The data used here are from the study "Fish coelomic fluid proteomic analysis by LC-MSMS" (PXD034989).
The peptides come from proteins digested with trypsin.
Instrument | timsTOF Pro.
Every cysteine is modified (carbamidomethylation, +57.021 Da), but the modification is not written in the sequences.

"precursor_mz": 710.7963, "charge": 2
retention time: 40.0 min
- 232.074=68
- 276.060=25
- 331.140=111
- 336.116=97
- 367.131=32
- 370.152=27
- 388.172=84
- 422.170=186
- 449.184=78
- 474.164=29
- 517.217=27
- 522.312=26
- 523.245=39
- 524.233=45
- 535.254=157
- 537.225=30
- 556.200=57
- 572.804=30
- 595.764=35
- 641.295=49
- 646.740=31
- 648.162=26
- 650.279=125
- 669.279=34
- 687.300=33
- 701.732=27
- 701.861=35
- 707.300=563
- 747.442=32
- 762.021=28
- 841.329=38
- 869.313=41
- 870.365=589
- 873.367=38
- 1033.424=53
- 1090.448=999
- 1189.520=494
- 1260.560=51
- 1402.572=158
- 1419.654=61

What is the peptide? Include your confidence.
CAVGYYGDLCDK
Probability: 99%
Close rivals: none close

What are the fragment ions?
  232.074 b2
  331.140 b3
  336.116 int. YGD
  370.152 b4-H2O
  422.170 y3
  517.217 y8++
  535.254 y4
  650.279 y5
  707.300 y6
  870.365 y7
  1033.424 y8
  1090.448 y9
  1189.520 y10
  1260.560 y11